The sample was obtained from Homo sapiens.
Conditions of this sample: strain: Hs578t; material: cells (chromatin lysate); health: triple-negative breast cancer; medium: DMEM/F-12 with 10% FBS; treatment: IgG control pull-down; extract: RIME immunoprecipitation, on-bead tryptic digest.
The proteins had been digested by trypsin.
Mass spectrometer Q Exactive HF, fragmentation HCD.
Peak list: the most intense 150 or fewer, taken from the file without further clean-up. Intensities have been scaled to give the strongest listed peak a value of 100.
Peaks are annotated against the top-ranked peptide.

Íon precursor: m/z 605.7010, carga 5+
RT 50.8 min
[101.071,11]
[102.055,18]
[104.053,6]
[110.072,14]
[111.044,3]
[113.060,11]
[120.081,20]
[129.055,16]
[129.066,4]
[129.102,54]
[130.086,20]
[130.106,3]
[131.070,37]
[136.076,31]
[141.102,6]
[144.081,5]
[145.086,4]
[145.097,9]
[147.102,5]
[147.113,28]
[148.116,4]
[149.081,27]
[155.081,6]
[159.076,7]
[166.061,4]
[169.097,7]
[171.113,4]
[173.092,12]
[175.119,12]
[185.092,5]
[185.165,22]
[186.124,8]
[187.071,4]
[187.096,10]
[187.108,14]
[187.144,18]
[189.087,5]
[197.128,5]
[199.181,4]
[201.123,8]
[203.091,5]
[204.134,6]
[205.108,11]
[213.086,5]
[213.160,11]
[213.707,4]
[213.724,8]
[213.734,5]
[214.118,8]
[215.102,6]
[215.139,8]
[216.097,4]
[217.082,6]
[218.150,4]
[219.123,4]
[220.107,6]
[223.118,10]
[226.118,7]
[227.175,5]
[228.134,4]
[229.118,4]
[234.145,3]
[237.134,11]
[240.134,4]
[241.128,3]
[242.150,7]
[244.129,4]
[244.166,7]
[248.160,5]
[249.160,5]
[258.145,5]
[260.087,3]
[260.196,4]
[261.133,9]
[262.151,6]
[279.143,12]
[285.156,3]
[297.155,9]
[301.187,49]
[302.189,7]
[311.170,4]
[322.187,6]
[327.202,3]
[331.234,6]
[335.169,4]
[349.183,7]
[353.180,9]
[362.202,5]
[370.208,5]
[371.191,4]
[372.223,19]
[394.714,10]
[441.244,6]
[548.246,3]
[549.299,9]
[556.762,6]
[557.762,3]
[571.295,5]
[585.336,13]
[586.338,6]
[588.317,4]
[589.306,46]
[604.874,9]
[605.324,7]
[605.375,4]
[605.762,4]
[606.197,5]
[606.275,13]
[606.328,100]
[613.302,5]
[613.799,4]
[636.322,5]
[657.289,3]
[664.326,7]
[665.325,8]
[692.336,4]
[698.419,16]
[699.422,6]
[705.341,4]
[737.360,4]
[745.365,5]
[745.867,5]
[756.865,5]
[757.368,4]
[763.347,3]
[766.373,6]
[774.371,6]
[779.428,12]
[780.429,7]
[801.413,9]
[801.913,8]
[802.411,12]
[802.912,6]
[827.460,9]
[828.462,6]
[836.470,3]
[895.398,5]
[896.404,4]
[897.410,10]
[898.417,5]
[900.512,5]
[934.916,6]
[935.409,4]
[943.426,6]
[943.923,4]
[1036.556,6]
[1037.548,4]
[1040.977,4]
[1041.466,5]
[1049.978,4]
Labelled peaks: 147.113 (y1 +K), 204.134 (y2 +G), 301.187 (y3 +P), 372.223 (y4 +A), 585.336 (y6 +NV), 698.419 (y7 +I), 827.460 (y8 +E), 556.762 (b9++), 613.302 (b10++ +L), 692.336 (b12++ +TG), 943.426 (b17++), 1049.978 (b19++ +VN), 129.102 (y1-H2O), 130.086 (y1-NH3), 186.124 (y2-H2O), 187.108 (y2-NH3), 226.118 (b2-NH3), 548.246 (b9-NH3++), 934.916 (b17-NH3++), 1040.977 (b19-H2O++), 1041.466 (b19-NH3++), 260.087 (internal N[Deamidated]SG), 285.156 (internal NVA), 327.202 (internal INV), 101.071 (Imm-Q), 102.055 (Imm-E), 104.053 (Imm-M), 110.072 (Imm-H), 130.106 (y1-H2O iso1), 148.116 (y1 iso1), 302.189 (y3 iso1), 586.338 (y6 iso1), 613.799 (b10++ iso1), 699.422 (y7 iso1), 828.462 (y8 iso1), 943.923 (b17++ iso1)
Likeliest peptide: KNHKEEMSQLTGQN[Deamidated]SGDVNVEINVAPGK [less likely] or KNHKEEMSQLTGQ[Deamidated]NSGDVNVEINVAPGK [less likely] or KNHKEEMSQLTGQNSGDVNVEINVAPGK at M+1 [less likely] or KNHKEEMSQLTGQNSGDVN[Deamidated]VEINVAPGK [less likely]
Organism: Homo sapiens